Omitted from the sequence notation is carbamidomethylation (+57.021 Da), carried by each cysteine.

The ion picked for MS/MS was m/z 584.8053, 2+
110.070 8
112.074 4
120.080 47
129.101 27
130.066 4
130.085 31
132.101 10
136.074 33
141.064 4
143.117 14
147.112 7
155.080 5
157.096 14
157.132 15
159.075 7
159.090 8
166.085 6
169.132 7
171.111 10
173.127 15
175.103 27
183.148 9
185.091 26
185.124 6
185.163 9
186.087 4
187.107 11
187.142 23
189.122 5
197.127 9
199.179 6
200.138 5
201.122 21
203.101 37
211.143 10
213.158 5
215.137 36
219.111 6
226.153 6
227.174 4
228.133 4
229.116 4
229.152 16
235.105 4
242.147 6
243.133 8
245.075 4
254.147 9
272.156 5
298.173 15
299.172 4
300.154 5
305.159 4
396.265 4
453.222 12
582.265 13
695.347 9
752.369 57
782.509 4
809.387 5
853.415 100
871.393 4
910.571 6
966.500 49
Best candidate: TTITGLEMFR
Posterior probability: 0.99
Monoisotopic mass: 1167.5958 Da
Matched intensity: 59%
Bonds covered: 6 of 9
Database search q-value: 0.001
Precursor neutral mass: 1167.596 Da
Cleavage: one end was not made by the enzyme
Residues the ladder does not order: M8-R10
Ion assignments: 453.222 (y_3); 582.265 (y_4); 695.347 (y_5); 752.369 (y_6); 853.415 (y_7); 966.500 (y_8); 203.101 (b_2); 305.159 (y_2-NH3); 185.091 (b_2-H2O); 298.173 (b_3-H2O); 175.103 (a_2); 141.064 (TG-H2O internal); 143.117 (GL-CO internal); 159.075 (TG internal); 171.111 (GL internal); 187.142 (TI-CO internal); 197.127 (TI-H2O internal); 215.137 (TI internal); 243.133 (LE internal); 254.147 (ITG-H2O internal); 272.156 (ITG internal); 300.154 (GLE internal); 120.080 (imm F)

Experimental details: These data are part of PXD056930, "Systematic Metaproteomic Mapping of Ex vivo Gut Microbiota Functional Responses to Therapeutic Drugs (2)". Conditions of this sample: organism: human gut metagenome; material: feces (ex vivo cultured gut microbiota). For digestion, trypsin was used. Fragmentation: HCD; instrument: Orbitrap Exploris 480.